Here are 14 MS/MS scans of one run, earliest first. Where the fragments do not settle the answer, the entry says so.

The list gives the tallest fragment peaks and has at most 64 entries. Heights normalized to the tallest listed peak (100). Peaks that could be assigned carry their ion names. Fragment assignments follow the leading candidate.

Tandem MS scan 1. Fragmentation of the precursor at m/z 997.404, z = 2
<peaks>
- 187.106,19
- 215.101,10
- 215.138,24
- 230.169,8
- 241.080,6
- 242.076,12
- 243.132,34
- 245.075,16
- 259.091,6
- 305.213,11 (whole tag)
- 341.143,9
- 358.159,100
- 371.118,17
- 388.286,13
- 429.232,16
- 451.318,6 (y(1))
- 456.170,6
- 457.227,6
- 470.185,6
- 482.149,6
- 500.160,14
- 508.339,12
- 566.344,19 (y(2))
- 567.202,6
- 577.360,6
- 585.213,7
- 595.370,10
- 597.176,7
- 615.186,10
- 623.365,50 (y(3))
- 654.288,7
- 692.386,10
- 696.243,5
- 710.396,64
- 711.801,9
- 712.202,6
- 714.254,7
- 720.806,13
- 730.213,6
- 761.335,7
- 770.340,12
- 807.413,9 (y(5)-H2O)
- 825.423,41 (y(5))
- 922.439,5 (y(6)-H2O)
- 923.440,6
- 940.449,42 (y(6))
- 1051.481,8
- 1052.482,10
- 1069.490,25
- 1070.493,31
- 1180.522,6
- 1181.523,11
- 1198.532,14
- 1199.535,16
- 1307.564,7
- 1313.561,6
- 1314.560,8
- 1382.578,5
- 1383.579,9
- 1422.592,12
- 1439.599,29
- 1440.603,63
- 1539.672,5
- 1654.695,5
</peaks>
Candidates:
1) [TMTpro]-DS[Phospho]S[Phospho]HYDSDGDK[TMTpro] 50%
2) [TMTpro]-DSS[Phospho]HY[Phospho]DSDGDK[TMTpro] 20%
3) [TMTpro]-DS[Phospho]SHY[Phospho]DSDGDK[TMTpro] 20%

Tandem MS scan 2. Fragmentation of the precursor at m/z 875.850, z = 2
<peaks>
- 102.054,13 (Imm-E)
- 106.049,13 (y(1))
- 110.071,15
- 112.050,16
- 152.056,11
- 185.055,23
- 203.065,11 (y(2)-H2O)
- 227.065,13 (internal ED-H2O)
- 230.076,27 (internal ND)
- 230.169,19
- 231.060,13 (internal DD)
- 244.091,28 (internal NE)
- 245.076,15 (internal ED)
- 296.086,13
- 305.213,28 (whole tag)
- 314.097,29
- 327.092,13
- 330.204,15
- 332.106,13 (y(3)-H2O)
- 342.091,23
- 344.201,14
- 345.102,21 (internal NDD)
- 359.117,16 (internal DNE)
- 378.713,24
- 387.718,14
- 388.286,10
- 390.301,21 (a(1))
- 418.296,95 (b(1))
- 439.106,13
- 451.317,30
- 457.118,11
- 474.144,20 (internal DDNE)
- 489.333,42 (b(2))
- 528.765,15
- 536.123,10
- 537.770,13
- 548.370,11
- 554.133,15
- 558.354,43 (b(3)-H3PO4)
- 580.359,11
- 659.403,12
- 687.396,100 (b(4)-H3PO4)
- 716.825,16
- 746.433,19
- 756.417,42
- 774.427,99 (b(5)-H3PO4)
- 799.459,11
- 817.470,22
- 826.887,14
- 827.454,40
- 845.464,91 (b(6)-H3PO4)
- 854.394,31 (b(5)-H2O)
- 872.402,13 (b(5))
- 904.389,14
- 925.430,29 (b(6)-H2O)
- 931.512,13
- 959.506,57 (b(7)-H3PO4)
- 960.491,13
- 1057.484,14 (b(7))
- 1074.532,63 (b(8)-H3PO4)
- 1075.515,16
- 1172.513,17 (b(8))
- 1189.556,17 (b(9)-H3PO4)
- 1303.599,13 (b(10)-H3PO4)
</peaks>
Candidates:
1) [TMTpro]-LAS[Phospho]ESANDDNEDS 99%

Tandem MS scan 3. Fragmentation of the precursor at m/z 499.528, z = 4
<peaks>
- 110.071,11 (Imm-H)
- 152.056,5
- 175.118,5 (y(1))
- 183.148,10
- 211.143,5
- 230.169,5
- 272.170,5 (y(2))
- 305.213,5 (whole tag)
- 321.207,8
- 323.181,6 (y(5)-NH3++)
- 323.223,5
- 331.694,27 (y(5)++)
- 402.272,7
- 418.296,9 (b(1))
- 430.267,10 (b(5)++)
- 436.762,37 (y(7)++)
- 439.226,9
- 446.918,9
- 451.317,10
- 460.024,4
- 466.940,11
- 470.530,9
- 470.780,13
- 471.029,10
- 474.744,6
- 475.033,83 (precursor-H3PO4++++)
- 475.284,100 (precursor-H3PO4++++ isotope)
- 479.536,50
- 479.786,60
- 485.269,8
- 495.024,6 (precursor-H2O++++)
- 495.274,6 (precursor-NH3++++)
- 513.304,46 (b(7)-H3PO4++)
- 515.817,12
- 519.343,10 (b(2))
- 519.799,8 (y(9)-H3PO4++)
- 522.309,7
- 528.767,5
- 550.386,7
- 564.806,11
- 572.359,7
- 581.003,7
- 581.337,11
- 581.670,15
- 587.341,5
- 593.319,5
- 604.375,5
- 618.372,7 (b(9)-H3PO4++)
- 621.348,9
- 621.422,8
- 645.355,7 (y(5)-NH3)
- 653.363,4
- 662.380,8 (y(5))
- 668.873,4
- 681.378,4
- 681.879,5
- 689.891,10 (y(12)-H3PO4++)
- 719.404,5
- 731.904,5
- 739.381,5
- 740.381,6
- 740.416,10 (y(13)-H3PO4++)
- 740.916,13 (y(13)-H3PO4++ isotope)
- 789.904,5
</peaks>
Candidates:
1) [TMTpro]-LTPSRPS[Phospho]PLPHRPR 65%

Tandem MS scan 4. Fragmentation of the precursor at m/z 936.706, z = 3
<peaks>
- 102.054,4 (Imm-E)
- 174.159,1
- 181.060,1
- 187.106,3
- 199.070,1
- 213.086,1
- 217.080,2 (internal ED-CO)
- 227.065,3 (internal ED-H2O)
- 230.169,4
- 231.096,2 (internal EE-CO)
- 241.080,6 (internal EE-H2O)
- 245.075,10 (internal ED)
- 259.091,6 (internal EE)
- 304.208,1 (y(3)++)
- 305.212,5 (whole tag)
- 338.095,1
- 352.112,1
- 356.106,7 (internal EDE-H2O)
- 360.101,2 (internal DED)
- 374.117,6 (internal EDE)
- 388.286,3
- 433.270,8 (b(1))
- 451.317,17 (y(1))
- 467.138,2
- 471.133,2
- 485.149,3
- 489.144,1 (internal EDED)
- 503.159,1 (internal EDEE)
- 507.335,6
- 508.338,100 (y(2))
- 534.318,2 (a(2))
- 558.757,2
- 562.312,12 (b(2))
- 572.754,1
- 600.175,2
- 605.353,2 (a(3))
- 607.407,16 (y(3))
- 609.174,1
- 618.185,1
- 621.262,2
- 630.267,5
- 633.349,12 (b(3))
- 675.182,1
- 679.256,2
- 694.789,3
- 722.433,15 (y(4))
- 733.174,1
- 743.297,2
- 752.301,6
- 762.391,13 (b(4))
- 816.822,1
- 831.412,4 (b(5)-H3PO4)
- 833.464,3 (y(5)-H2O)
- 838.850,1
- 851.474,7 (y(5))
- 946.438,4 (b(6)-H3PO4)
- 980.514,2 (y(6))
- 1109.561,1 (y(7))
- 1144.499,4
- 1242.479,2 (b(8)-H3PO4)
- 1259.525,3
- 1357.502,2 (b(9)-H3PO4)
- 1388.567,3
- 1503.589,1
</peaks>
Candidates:
1) [TMTpro]-QEAES[Phospho]DS[Phospho]EDEDEEEDVGK[TMTpro] 98%

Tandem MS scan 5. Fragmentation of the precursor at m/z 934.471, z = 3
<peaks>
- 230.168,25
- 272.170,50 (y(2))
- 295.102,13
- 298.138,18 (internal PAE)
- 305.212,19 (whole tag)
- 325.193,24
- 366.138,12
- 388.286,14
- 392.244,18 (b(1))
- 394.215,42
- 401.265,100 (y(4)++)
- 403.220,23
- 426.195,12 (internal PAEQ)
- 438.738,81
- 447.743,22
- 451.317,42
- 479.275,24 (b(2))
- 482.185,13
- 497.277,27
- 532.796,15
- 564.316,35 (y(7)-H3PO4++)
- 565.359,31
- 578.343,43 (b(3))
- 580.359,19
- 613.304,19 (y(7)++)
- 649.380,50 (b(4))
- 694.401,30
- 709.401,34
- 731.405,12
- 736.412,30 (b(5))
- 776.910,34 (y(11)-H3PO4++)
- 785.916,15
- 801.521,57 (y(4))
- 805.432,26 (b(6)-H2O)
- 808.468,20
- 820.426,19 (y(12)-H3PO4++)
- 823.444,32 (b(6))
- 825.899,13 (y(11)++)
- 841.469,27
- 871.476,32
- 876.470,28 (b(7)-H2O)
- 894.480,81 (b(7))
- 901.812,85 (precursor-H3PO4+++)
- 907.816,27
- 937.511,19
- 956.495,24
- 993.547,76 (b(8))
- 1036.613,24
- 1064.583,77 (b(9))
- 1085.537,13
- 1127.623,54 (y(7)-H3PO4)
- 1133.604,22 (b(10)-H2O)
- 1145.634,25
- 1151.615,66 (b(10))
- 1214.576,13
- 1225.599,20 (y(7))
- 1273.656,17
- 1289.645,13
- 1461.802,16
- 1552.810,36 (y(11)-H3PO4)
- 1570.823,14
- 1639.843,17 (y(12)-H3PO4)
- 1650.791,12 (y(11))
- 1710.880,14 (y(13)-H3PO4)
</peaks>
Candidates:
1) [TMTpro]-SSVASSAVASPAEQPC[Carbamidomethyl]S[Phospho]PK[TMTpro]PR 99%

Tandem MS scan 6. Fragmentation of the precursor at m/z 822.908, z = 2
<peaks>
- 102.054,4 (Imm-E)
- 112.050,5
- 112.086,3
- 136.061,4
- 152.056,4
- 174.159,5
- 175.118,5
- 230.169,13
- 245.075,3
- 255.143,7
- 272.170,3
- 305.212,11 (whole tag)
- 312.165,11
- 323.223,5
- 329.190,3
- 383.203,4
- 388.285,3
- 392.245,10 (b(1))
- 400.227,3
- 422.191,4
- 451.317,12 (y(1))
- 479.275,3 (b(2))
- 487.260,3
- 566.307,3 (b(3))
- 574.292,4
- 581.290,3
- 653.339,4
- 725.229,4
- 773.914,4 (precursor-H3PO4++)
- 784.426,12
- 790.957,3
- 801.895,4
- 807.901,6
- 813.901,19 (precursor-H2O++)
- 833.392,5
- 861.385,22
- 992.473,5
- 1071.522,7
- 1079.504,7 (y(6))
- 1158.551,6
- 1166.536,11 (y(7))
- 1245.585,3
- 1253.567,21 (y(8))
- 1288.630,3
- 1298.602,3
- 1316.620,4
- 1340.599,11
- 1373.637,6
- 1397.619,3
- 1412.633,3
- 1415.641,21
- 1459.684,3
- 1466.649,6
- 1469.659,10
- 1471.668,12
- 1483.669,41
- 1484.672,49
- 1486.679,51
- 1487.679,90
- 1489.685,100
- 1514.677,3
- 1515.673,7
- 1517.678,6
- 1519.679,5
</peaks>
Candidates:
1) [TMTpro]-SSSAFNS[Phospho]EK[TMTpro] 55%

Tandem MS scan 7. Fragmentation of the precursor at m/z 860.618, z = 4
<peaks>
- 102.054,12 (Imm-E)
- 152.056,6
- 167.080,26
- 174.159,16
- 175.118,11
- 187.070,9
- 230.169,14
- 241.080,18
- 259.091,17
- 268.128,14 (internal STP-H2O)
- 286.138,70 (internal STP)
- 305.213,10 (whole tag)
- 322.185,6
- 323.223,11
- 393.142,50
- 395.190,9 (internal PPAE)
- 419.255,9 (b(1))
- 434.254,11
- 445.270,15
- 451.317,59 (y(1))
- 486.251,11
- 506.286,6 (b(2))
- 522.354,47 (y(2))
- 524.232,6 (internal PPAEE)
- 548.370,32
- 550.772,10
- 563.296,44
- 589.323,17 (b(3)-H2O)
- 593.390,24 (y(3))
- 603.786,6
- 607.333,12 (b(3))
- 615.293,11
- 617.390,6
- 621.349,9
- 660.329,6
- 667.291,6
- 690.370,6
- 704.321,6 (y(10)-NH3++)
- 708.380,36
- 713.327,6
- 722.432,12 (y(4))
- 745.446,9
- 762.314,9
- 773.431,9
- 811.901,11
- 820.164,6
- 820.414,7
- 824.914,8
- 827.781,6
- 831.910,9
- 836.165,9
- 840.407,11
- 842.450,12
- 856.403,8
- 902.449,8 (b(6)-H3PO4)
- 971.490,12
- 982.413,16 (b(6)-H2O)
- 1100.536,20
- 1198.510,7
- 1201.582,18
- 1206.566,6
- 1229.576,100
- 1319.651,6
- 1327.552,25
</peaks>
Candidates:
1) [TMTpro]-NSTPS[Phospho]EPDS[Phospho]GQGPPAEEEEGEEEAAK[TMTpro] 45%
2) [TMTpro]-NST[Phospho]PSEPDS[Phospho]GQGPPAEEEEGEEEAAK[TMTpro] 20%
3) [TMTpro]-NST[Phospho]PS[Phospho]EPDSGQGPPAEEEEGEEEAAK[TMTpro] 15%

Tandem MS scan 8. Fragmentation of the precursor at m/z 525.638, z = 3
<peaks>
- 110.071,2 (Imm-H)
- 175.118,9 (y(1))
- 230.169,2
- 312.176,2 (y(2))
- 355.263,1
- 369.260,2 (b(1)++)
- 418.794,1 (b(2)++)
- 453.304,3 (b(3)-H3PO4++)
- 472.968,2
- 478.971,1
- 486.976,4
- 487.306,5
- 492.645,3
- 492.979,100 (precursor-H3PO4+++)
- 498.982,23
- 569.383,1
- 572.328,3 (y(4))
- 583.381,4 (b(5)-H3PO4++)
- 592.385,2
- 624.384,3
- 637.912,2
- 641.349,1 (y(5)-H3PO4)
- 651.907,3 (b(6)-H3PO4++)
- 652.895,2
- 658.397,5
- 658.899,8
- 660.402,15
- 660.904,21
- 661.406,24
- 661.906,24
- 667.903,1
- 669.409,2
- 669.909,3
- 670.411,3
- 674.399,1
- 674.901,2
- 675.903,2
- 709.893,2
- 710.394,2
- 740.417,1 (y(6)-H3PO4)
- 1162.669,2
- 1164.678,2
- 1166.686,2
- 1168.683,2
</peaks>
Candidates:
1) [TMTpro]-K[TMTpro]VS[Phospho]FLHR 90%

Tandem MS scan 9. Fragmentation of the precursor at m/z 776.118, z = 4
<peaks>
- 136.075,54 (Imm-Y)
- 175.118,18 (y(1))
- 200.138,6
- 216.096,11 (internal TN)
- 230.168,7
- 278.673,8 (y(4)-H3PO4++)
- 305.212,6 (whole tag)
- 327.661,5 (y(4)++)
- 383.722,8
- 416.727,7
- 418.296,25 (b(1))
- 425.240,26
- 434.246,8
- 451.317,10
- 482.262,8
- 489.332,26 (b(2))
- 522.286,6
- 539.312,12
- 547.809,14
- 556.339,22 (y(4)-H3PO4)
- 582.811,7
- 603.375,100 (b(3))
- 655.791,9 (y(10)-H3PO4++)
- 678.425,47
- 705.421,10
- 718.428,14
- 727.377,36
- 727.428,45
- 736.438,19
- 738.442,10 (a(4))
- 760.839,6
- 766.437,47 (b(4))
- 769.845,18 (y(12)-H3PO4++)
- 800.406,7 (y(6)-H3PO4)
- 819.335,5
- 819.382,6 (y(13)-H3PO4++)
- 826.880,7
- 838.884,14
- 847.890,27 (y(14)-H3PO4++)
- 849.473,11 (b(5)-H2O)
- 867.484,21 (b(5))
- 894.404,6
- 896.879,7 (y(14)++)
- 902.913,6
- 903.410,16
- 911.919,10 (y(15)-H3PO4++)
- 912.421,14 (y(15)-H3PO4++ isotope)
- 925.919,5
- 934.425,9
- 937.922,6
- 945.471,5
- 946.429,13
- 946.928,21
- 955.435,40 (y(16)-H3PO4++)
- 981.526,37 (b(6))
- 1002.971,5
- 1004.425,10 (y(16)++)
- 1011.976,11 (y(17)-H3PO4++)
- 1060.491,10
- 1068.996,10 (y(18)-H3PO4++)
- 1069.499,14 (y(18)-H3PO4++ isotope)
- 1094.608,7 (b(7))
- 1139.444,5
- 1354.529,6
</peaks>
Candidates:
1) [TMTpro]-LANYTNLSQGVVEHEEDEDS[Phospho]RRR 90%

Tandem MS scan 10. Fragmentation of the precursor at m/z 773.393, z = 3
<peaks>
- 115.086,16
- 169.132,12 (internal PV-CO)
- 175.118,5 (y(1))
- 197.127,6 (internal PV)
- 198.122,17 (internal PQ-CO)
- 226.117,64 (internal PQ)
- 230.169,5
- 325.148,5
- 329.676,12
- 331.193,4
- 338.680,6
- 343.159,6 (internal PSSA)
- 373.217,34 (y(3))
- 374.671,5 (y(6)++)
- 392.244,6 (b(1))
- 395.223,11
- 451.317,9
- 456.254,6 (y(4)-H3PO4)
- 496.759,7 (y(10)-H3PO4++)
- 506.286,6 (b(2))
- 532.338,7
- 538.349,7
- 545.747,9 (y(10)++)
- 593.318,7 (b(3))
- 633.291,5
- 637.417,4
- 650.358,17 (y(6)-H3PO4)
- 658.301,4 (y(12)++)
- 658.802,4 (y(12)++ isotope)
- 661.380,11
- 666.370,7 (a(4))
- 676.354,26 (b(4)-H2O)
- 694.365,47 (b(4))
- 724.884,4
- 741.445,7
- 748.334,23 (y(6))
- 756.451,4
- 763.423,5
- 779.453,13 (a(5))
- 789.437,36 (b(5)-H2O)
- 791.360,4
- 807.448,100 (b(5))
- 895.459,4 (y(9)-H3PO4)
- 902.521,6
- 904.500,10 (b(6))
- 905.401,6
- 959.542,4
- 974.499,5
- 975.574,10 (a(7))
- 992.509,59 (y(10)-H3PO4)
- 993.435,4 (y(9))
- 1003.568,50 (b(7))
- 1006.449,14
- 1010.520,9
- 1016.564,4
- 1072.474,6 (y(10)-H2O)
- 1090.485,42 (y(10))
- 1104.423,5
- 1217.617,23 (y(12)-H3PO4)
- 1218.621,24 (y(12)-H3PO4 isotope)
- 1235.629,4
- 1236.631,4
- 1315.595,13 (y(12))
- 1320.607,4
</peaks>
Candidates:
1) [TMTpro]-SNSTLPVPQPSSAPPT[Phospho]PTR 98%

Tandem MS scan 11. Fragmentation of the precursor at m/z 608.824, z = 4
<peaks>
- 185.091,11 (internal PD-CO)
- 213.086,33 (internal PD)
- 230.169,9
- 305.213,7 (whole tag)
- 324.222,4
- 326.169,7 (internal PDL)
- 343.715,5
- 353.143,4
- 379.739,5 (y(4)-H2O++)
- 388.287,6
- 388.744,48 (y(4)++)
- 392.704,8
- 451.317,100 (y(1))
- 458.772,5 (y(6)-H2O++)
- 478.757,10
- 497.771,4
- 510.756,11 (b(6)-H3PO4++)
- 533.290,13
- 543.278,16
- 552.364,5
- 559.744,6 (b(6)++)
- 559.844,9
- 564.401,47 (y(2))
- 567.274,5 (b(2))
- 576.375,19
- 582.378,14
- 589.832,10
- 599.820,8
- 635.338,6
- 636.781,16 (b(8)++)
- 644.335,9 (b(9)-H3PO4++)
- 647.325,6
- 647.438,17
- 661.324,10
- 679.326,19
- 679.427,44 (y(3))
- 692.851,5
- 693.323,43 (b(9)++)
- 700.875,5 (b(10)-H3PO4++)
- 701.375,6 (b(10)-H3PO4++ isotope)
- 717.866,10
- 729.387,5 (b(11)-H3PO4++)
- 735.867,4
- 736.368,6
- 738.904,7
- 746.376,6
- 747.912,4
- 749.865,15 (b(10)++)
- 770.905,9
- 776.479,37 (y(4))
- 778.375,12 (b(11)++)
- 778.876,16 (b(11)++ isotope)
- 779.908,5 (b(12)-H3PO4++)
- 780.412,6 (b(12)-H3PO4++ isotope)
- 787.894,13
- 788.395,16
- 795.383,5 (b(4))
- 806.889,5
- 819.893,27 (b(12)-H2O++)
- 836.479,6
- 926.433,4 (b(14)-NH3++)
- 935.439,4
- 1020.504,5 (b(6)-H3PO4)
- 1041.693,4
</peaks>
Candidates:
1) [TMTpro]-M[Oxidation]DIDRS[Phospho]PGLLGTPDLK[TMTpro] 98%

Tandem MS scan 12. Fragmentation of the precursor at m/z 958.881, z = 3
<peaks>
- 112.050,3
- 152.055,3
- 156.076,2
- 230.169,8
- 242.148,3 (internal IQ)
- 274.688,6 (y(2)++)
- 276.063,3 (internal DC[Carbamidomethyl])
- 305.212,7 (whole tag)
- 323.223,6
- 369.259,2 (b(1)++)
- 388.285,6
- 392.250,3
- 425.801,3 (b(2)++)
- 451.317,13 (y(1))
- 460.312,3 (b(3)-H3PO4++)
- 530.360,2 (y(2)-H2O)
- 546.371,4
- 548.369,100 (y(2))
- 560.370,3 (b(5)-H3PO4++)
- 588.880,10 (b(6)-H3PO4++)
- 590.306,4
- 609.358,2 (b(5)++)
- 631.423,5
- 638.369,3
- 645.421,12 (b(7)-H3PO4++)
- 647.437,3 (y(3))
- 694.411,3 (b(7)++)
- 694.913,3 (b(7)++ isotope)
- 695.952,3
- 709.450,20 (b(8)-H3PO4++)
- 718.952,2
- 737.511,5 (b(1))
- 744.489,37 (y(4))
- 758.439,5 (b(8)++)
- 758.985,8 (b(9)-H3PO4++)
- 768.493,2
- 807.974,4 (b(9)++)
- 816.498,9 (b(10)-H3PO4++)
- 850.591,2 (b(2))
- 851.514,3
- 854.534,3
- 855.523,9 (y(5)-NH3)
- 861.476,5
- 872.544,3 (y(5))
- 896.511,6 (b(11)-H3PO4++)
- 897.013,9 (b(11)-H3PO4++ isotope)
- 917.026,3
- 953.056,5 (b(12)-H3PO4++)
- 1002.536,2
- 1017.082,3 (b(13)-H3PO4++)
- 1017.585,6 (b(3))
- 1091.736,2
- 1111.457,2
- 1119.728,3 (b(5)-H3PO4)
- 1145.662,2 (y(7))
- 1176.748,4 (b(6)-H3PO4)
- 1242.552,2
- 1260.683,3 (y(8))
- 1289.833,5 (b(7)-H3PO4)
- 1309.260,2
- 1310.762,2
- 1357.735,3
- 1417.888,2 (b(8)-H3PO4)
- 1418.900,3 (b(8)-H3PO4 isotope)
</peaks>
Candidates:
1) [TMTpro]-K[TMTpro]LS[Phospho]SIGIQVDC[Carbamidomethyl]IQPVPK[TMTpro] 95%

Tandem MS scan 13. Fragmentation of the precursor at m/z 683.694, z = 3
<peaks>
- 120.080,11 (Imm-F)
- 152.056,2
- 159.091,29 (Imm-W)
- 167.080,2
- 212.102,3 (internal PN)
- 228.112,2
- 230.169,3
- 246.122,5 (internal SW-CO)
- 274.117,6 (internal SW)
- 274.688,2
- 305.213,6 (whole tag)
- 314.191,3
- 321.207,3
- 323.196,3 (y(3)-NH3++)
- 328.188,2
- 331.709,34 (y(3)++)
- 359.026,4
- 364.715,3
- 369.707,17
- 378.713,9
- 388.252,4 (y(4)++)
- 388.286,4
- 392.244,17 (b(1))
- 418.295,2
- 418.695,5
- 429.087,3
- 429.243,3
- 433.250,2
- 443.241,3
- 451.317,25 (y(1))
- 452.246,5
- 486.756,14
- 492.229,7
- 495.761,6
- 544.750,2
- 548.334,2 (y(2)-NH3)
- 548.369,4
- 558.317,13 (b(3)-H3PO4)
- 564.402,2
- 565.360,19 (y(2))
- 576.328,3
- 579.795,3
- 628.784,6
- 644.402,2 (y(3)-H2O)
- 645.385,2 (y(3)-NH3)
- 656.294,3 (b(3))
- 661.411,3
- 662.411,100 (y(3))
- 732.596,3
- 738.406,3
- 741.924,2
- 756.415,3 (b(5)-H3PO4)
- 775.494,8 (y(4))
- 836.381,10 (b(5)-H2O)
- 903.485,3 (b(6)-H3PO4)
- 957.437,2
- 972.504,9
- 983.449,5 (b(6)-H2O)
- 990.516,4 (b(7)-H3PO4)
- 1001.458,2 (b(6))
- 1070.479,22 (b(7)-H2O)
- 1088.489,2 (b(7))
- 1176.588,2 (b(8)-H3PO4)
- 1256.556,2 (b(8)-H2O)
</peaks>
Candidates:
1) [TMTpro]-SPS[Phospho]PTFSWLPNK[TMTpro] 98%

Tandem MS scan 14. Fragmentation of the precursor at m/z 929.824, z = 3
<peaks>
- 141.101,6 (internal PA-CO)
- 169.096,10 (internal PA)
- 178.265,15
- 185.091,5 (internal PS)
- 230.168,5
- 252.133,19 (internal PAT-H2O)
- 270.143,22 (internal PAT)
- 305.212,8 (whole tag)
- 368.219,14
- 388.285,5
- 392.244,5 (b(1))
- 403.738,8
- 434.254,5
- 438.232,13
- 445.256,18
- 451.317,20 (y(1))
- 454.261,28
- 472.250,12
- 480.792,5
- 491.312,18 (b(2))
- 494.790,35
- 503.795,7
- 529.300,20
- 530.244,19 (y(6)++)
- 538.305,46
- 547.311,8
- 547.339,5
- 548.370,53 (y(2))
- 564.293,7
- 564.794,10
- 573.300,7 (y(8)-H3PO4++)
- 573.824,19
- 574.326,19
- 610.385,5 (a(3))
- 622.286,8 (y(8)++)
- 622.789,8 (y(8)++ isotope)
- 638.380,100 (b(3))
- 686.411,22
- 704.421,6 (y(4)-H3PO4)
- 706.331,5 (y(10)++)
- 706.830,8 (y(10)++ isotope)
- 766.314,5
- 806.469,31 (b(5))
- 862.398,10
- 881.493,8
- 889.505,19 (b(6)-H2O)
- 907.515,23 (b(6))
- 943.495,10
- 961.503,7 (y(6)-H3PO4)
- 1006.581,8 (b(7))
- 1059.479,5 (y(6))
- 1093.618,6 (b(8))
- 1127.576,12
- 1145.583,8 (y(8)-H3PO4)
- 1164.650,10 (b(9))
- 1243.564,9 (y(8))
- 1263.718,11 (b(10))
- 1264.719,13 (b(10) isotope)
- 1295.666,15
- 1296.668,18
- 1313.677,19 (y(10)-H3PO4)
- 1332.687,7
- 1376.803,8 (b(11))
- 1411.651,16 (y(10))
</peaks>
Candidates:
1) [TMTpro]-SVFPATVSAVLPAPSPC[Carbamidomethyl]SS[Phospho]PK[TMTpro] 80%
2) [TMTpro]-SVFPATVSAVLPAPSPC[Carbamidomethyl]S[Phospho]SPK[TMTpro] 20%

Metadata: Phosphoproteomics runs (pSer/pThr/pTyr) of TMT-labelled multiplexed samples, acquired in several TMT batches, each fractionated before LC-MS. Protein cleavage by trypsin. Fragmentation mode: HCD.